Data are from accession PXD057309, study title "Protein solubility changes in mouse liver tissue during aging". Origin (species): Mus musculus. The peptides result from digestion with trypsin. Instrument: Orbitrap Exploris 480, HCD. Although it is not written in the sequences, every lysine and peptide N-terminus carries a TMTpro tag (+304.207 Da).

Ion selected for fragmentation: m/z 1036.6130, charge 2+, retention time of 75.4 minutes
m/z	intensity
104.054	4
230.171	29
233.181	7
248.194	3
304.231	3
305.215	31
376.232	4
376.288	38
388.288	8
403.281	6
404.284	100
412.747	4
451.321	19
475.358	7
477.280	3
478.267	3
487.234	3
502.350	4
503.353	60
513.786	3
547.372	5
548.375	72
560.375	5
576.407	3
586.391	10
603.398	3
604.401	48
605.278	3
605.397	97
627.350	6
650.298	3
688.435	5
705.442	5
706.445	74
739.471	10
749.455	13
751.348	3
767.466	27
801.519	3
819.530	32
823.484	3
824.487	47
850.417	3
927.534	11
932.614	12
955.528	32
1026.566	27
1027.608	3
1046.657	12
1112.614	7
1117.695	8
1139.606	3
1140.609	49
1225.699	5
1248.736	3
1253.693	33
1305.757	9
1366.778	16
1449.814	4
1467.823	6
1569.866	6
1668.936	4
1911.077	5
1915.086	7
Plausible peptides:
* VVTYGMANLLTGPK, 99%
Formula: C82[13C]14H160N18[15N]4O25S
Precursor mass error: +5.7 ppm
Intensity explained: 88%
Bond coverage: 13 of 13
Source protein: Synaptic vesicle membrane protein VAT-1 homolog (Vat1, Q62465)
Species: Mus musculus
Fragment ions: {"104.054": "M immonium", "305.215": "tag ion", "376.288": "a1", "404.284": "b1", "451.321": "y1", "475.358": "a2", "503.353": "b2", "548.375": "y2", "576.407": "a3", "586.391": "b3-H2O", "604.401": "b3", "605.397": "y3", "688.435": "y4-H2O", "706.445": "y4", "739.471": "a4", "749.455": "b4-H2O", "767.466": "b4", "801.519": "y5-H2O", "819.530": "y5", "824.487": "b5", "927.534": "a6", "932.614": "y6", "955.528": "b6", "1026.566": "b7", "1027.608": "prec-H2O++", "1046.657": "y7", "1112.614": "a8", "1117.695": "y8", "1140.609": "b8", "1225.699": "a9", "1248.736": "y9", "1253.693": "b9", "1305.757": "y10", "1366.778": "b10", "1449.814": "b11-H2O", "1467.823": "b11", "1569.866": "y12", "1668.936": "y13"}